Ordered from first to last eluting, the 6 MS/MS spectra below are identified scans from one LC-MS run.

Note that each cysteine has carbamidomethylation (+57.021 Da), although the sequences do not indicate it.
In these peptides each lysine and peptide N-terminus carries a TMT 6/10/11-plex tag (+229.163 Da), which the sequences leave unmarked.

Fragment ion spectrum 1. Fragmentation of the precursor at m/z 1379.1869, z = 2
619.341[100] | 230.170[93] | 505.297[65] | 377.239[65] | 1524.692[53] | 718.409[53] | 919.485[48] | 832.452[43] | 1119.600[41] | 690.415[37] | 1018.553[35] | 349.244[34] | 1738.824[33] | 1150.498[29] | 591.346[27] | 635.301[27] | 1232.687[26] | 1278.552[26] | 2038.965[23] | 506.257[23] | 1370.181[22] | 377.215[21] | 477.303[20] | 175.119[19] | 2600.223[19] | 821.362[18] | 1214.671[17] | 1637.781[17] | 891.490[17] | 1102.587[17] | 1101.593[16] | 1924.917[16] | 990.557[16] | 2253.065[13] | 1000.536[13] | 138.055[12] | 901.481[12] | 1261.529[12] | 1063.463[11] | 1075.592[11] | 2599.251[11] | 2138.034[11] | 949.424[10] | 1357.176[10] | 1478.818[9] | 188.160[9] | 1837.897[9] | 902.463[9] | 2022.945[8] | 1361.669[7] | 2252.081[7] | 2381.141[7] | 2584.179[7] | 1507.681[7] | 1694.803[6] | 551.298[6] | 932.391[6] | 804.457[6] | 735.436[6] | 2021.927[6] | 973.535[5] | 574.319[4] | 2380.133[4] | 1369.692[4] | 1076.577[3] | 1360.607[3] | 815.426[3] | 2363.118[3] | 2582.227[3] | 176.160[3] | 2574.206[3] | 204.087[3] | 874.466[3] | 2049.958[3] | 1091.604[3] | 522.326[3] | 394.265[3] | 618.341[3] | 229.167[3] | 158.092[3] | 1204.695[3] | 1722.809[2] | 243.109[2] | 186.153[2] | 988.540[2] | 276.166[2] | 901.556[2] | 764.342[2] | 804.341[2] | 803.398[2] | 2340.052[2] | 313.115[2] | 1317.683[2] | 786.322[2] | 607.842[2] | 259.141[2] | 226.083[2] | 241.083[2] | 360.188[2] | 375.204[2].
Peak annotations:
* 175.119 = y1 +R
* 276.166 = y2 +T
* 377.215 = y3 +T
* 506.257 = y4 +E
* 635.301 = y5 +E
* 764.342 = y6 +E
* 821.362 = y7 +G
* 949.424 = y8 +Q
* 1063.463 = y9 +N
* 1150.498 = y10 +S
* 1278.552 = y11 +Q
* 1524.692 = y13 +FV
* 1637.781 = y14 +I
* 1738.824 = y15 +T
* 1837.897 = y16 +V
* 1924.917 = y17 +S
* 2038.965 = y18 +N
* 2138.034 = y19 +V
* 2252.081 = y20 +N
* 377.239 = b1 +F
* 505.297 = b2 +Q
* 619.341 = b3 +N
* 718.409 = b4 +V
* 832.452 = b5 +N
* 919.485 = b6 +S
* 1018.553 = b7 +V
* 1119.600 = b8 +T
* 1232.687 = b9 +I
* 1478.818 = b11 +FV
* 158.092 = y1-NH3
* 259.141 = y2-NH3
* 360.188 = y3-NH3
* 804.341 = y7-NH3
* 932.391 = y8-NH3
* 1261.529 = y11-NH3
* 1360.607 = y12-NH3
* 2021.927 = y18-NH3
* 815.426 = b5-NH3
* 901.481 = b6-H2O
* 902.463 = b6-NH3
* 1000.536 = b7-H2O
* 1101.593 = b8-H2O
* 1214.671 = b9-H2O
* 2363.118 = b19-NH3
* 349.244 = a1
* 477.303 = a2
* 591.346 = a3
* 690.415 = a4
* 804.457 = a5
* 891.490 = a6
* 990.557 = a7
* 1091.604 = a8
* 1204.695 = a9
* 1369.692 = p-H2O++
* 1370.181 = p-NH3++
* 243.109 = int QN
* 375.204 = int FVQ
* 230.170 = whole tag
* 2022.945 = y18-NH3 isotope
* 2253.065 = y20 isotope
Putative IDs:
- FQNVNSVTIFVQSNQGEEETTR at M+1 [0.99]
Theoretical neutral mass: 2755.3616 Da; Explained intensity: 86%; Bonds covered: 20 of 21; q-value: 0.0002; Organism: Homo sapiens

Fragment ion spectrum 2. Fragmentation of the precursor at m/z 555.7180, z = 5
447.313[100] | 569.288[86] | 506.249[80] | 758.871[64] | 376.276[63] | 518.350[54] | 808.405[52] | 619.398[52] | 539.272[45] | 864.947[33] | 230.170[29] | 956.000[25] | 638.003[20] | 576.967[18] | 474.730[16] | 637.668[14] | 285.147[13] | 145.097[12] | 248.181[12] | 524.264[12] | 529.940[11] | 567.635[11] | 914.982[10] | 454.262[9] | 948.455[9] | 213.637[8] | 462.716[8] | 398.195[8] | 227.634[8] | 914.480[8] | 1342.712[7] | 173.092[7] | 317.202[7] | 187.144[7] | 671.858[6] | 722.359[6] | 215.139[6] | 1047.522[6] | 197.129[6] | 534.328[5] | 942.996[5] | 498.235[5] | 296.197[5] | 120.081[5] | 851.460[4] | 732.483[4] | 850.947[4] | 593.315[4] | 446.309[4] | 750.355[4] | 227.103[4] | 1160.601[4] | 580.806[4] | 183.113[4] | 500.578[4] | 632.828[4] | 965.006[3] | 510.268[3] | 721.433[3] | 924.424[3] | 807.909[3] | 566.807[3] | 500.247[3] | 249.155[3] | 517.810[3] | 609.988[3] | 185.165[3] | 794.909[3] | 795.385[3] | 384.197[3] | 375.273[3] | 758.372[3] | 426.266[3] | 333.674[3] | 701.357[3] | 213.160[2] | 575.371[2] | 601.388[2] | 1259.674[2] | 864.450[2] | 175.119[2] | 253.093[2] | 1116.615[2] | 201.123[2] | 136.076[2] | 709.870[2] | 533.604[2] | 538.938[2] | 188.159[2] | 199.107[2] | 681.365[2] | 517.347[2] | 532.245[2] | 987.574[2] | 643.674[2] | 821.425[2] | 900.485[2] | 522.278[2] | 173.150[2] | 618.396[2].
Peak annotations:
* 376.276 = y1 +K
* 447.313 = y2 +A
* 518.350 = y3 +A
* 619.398 = y4 +T
* 732.483 = y5 +I
* 317.202 = b1 +S
* 454.262 = b2 +H
* 227.634 = b2++
* 569.288 = b3 +D
* 285.147 = b3++
* 333.674 = b4++ +P
* 795.385 = b5 +E
* 398.195 = b5++
* 924.424 = b6 +E
* 462.716 = b6++
* 498.235 = b7++ +A
* 632.828 = b9++ +IR
* 701.357 = b10++ +H
* 758.871 = b11++ +D
* 506.249 = b11+++
* 808.405 = b12++ +V
* 539.272 = b12+++
* 864.947 = b13++ +I
* 576.967 = b13+++
* 914.480 = b14++ +V
* 609.988 = b14+++
* 965.006 = b15++ +T
* 643.674 = b15+++
* 681.365 = b16+++ +I
* 601.388 = y4-H2O
* 750.355 = b11-NH3++
* 956.000 = b15-H2O++
* 426.266 = a2
* 145.097 = int TA-CO
* 173.092 = int TA
* 183.113 = int VT-H2O
* 185.165 = int VI-CO
* 187.144 = int TI-CO
* 197.129 = int TI-H2O
* 199.107 = int PE-CO
* 201.123 = int VT
* 213.160 = int VI
* 215.139 = int TI
* 227.103 = int PE
* 253.093 = int HD
* 522.278 = int IRHD
* 230.170 = whole tag
* 914.982 = b14++ isotope
Putative IDs:
- SHDPEEAIRHDVIVTIITAAK at M+1 [0.99]
Theoretical neutral mass: 2772.5540 Da; Explained intensity: 77%; Bonds covered: 19 of 20; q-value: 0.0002; Organism: Homo sapiens

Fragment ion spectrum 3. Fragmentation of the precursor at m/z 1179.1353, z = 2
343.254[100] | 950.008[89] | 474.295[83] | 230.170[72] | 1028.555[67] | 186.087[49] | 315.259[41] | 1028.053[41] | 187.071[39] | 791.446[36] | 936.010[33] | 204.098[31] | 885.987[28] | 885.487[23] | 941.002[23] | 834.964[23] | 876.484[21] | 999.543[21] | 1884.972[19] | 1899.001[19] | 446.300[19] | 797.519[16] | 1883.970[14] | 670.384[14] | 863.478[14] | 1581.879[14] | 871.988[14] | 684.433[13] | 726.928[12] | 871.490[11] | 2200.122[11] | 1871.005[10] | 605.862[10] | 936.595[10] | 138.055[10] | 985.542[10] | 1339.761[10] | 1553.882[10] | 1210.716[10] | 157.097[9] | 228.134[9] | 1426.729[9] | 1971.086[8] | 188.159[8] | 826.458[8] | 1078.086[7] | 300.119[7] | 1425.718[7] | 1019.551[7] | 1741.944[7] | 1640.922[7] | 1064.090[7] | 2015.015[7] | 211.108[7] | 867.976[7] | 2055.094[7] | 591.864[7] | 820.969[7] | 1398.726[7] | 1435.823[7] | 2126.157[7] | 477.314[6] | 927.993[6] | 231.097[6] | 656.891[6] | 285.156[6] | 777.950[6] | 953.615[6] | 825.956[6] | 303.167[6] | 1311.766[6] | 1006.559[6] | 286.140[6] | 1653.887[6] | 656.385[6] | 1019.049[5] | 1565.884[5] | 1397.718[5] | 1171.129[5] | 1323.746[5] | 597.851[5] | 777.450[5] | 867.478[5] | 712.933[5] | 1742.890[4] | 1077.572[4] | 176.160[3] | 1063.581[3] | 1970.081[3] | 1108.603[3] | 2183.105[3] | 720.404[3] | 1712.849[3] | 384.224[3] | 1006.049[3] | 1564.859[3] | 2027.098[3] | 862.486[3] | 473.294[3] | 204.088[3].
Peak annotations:
* 204.098 = y2 +QG
* 303.167 = y3 +V
* 1883.970 = y17
* 2015.015 = y18 +M
* 343.254 = b1 +L
* 474.295 = b2 +M
* 684.433 = b4 +PL
* 797.519 = b5 +L
* 953.615 = b6 +R
* 1210.716 = b8 +QE
* 1339.761 = b9 +E
* 670.384 = b9++
* 726.928 = b10++ +L
* 1581.879 = b11 +E
* 791.446 = b11++
* 834.964 = b12++ +S
* 885.487 = b13++ +T
* 1899.001 = b14 +E
* 950.008 = b14++
* 999.543 = b15++ +V
* 2055.094 = b16 +G
* 1028.053 = b16++
* 186.087 = y2-H2O
* 187.071 = y2-NH3
* 285.156 = y3-H2O
* 286.140 = y3-NH3
* 936.595 = b6-NH3
* 1435.823 = b10-NH3
* 1564.859 = b11-NH3
* 825.956 = b12-H2O++
* 826.458 = b12-NH3++
* 876.484 = b13-H2O++
* 941.002 = b14-H2O++
* 1019.049 = b16-H2O++
* 315.259 = a1
* 446.300 = a2
* 1311.766 = a9
* 1553.882 = a11
* 1871.005 = a14
* 2027.098 = a16
* 157.097 = int VG
* 228.134 = int VQ
* 231.097 = int TE
* 384.224 = int VGVQ
* 230.170 = whole tag
* 885.987 = b13++ isotope
* 1019.551 = b16-H2O++ isotope
* 1028.555 = b16++ isotope
* 1884.972 = y17 isotope
Putative IDs:
- LMPLLRQEELESTEVGVQG [0.99]
Theoretical neutral mass: 2356.2511 Da; Explained intensity: 76%; Bonds covered: 15 of 18; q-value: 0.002; Organism: Homo sapiens; Specificity: one end was not made by the enzyme

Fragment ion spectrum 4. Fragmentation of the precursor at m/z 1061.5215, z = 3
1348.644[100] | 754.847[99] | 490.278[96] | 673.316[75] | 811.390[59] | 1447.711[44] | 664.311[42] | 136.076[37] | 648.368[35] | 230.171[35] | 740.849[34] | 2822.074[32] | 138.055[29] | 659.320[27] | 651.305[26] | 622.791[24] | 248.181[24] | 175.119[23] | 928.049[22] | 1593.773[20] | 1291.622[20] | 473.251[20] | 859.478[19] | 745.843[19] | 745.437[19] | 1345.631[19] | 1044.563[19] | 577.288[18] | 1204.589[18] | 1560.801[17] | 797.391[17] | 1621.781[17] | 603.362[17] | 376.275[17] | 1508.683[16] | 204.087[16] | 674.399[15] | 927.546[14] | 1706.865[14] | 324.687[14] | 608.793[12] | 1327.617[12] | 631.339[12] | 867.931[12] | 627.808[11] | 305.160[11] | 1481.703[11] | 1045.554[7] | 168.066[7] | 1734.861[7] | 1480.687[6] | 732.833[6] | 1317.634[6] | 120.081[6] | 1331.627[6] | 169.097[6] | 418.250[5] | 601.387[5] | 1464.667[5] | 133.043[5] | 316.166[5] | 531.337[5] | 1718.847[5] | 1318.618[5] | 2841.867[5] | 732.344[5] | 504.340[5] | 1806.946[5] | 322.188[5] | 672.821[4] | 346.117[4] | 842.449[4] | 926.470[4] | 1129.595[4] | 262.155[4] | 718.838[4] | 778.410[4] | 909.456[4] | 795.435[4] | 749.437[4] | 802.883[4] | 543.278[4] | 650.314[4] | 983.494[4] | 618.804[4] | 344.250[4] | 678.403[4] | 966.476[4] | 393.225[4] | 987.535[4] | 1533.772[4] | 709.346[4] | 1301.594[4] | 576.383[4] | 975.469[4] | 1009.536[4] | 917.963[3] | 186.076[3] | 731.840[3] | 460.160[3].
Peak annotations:
* 175.119 = y1 +R
* 322.188 = y2 +F
* 393.225 = y3 +A
* 490.278 = y4 +P
* 603.362 = y5 +L
* 674.399 = y6 +A
* 745.437 = y7 +A
* 859.478 = y8 +N
* 987.535 = y9 +Q
* 1044.563 = y10 +G
* 1204.589 = y11 +C
* 1291.622 = y12 +S
* 1348.644 = y13 +G
* 1447.711 = y14 +V
* 1560.801 = y15 +L
* 648.368 = b3 +RFD
* 324.687 = b3++
* 795.435 = b4 +F
* 926.470 = b5 +M
* 983.494 = b6 +G
* 622.791 = b8++ +TC
* 1345.631 = b9 +T
* 673.316 = b9++
* 1508.683 = b10 +Y
* 754.847 = b10++
* 1621.781 = b11 +L
* 811.390 = b11++
* 1734.861 = b12 +L
* 867.931 = b12++
* 305.160 = y2-NH3
* 473.251 = y4-NH3
* 842.449 = y8-NH3
* 1331.627 = y13-NH3
* 631.339 = b3-NH3
* 778.410 = b4-NH3
* 909.456 = b5-NH3
* 966.476 = b6-NH3
* 1327.617 = b9-H2O
* 664.311 = b9-H2O++
* 745.843 = b10-H2O++
* 802.883 = b11-NH3++
* 1317.634 = a9
* 1480.687 = a10
* 1593.773 = a11
* 1706.865 = a12
* 169.097 = int PA
* 316.166 = int PAF
* 346.117 = int CGQ
* 460.160 = int CGQN
* 120.081 = imm(F)
* 133.043 = imm(C(cam))
* 136.076 = imm(Y)
* 230.171 = whole tag
Putative IDs:
- RFDFMGTCTYLLVGSCGQNAALPAFR at M+1 [0.99]
Theoretical neutral mass: 3180.5510 Da; Explained intensity: 71%; Bonds covered: 22 of 25; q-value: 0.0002; Organism: Homo sapiens

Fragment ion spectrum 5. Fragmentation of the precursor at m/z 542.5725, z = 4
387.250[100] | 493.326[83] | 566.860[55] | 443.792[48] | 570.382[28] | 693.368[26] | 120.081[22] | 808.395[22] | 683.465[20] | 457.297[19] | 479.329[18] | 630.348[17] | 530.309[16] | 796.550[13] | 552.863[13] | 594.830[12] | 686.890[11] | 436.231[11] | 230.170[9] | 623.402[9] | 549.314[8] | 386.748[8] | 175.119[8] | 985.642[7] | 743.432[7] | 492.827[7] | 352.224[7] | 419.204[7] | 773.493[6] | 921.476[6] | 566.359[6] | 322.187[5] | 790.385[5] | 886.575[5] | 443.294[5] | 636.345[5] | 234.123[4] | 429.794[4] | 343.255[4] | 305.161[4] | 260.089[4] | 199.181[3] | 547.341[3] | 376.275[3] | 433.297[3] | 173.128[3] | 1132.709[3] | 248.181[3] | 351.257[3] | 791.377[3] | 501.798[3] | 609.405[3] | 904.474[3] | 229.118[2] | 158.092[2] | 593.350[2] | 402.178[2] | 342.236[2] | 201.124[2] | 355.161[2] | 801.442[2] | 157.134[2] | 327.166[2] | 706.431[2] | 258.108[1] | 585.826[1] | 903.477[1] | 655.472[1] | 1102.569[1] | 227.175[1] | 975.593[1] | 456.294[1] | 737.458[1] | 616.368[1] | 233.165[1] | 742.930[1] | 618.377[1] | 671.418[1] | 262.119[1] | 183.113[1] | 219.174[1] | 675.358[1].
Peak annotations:
* 175.119 = y1 +R
* 322.187 = y2 +F
* 436.231 = y3 +N
* 549.314 = y4 +I
* 636.345 = y5 +S
* 693.368 = y6 +G
* 808.395 = y7 +D
* 921.476 = y8 +L
* 773.493 = b3 +KAD
* 387.250 = b3++
* 886.575 = b4 +I
* 443.792 = b4++
* 985.642 = b5 +V
* 493.326 = b5++
* 1132.709 = b6 +F
* 566.860 = b6++
* 623.402 = b7++ +L
* 737.458 = b9++ +LD
* 158.092 = y1-NH3
* 305.161 = y2-NH3
* 419.204 = y3-NH3
* 675.358 = y6-H2O
* 790.385 = y7-H2O
* 903.477 = y8-H2O
* 173.128 = int SI-CO
* 183.113 = int SI-H2O
* 199.181 = int LL-CO
* 201.124 = int SI
* 227.175 = int LL
* 229.118 = int DI
* 234.123 = int NF-CO
* 260.089 = int DGS
* 262.119 = int NF
* 120.081 = imm(F)
* 230.170 = whole tag
* 904.474 = y8-H2O isotope
Putative IDs:
- KADIVFLLDGSINFR at M+1 [0.99]
Theoretical neutral mass: 2165.2614 Da; Explained intensity: 65%; Bonds covered: 12 of 14; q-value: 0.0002; Organism: Homo sapiens

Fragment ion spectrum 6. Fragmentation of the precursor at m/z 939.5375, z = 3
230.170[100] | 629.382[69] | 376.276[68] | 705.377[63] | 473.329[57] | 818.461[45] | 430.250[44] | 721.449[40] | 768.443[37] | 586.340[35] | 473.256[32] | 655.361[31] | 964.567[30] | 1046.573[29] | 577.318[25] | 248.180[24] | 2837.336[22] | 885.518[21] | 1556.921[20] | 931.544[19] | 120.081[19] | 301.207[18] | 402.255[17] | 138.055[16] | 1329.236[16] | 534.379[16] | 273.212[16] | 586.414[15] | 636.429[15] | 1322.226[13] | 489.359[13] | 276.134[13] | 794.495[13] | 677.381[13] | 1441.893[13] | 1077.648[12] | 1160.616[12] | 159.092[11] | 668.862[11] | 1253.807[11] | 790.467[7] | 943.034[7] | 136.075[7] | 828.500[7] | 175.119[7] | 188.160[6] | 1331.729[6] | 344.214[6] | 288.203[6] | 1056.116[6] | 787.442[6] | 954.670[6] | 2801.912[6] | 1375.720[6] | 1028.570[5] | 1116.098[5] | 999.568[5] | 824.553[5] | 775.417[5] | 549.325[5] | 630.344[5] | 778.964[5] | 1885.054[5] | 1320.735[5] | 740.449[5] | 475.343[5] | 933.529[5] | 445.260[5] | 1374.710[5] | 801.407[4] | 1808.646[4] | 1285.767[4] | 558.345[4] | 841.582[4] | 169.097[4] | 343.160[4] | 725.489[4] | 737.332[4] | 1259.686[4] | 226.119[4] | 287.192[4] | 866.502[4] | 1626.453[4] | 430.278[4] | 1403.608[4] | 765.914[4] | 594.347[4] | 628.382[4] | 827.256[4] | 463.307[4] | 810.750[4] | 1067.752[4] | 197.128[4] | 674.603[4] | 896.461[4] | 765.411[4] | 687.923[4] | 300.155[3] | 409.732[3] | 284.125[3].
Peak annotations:
* 376.276 = y1 +K
* 473.329 = y2 +P
* 586.414 = y3 +L
* 841.582 = y5 +VR
* 954.670 = y6 +I
* 1067.752 = y7 +L
* 534.379 = y7++
* 1253.807 = y9 +GE
* 1441.893 = y11 +ST
* 721.449 = y11++
* 1556.921 = y12 +D
* 778.964 = y12++
* 828.500 = y13++ +V
* 885.518 = y14++ +N
* 1885.054 = y15 +D
* 943.034 = y15++
* 999.568 = y16++ +L
* 1056.116 = y17++ +I
* 301.207 = b1 +A
* 430.250 = b2 +E
* 577.318 = b3 +F
* 705.377 = b4 +Q
* 818.461 = b5 +I
* 931.544 = b6 +L
* 1046.573 = b7 +D
* 1160.616 = b8 +N
* 1259.686 = b9 +V
* 1374.710 = b10 +D
* 725.489 = y4-NH3
* 824.553 = y5-NH3
* 1028.570 = b7-H2O
* 273.212 = a1
* 402.255 = a2
* 549.325 = a3
* 677.381 = a4
* 790.467 = a5
* 933.529 = p-NH3+++
* 276.134 = int FQ
* 300.155 = int GEL
* 343.160 = int LDN
* 120.081 = imm(F)
* 230.170 = whole tag
* 1375.720 = b10 isotope
Putative IDs:
- AEFQILDNVDSTGELIVRLPK at M+1 [0.99]
Theoretical neutral mass: 2814.5897 Da; Explained intensity: 58%; Bonds covered: 17 of 20; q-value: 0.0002; Organism: Homo sapiens

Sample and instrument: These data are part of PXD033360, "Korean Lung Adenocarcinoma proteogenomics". Taxon: Homo sapiens. Cryo-pulverized tissue lysed in 8 M urea, reduced, alkylated, LysC/trypsin digested, TMT 10-plex labelled, high-pH reversed-phase fractionated (24 fractions), nanoLC C18 50 cm, 180 min gradient, Q Exactive DDA HCD. Enzymatic digestion was performed using trypsin. MS instrument: Q Exactive | fragmentation: HCD.